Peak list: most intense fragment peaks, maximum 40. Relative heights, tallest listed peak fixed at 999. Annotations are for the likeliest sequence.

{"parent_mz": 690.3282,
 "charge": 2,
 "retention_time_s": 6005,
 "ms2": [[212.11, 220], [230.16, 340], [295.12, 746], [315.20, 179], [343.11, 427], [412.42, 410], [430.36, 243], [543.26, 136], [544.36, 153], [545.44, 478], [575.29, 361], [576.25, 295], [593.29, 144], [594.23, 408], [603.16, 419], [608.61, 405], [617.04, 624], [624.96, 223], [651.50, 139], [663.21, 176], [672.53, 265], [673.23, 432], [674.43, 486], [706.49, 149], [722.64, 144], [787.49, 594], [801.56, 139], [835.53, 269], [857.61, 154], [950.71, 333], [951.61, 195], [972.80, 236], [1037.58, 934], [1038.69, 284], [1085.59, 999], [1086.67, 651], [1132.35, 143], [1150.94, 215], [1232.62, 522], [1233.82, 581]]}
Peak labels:
  212.11 b2-H2O
  230.16 b2
  295.12 y2
  315.20 a3
  343.11 b3
  430.36 b4
  543.26 b9^2
  545.44 y4
  575.29 b5-H2O
  593.29 b5
  617.04 b10^2
  674.43 y5
  706.49 b6
  787.49 y6
  835.53 b7
  950.71 y7
  951.61 y7 13C
  1037.58 y8
  1038.69 y8 13C
  1085.59 b9
  1086.67 b9 13C
  1150.94 y9
  1232.62 b10
Sequence: DNLSYIEHIFE
Est. probability: 0.99
Alternative assignments: none
PTMs: none
Precursor error: +1.0 ppm
From protein: Astrocytic phosphoprotein PEA-15 (PEA15, Q15121)
Protein's organism: Homo sapiens
Termini: one end was not made by the enzyme
Order taken from the database: D1-N2, H8-I9

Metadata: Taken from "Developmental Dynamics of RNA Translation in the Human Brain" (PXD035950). The sample material stems from Homo sapiens. Size-selected gel bands cut and in-gel trypsin digested; peptides extracted with acetonitrile/formic acid; nano reverse-phase C18 LC (2.6 µm beads, 30 cm) gradient; LTQ Orbitrap Velos Pro data-dependent MS/MS, label-free. Conditions of this sample: material: cerebral cortex; time: prenatal. Enzyme used for proteolysis: trypsin. Data were collected with CID fragmentation on LTQ Orbitrap Velos. Low-resolution MS/MS; allow 0.5 m/z on fragment masses.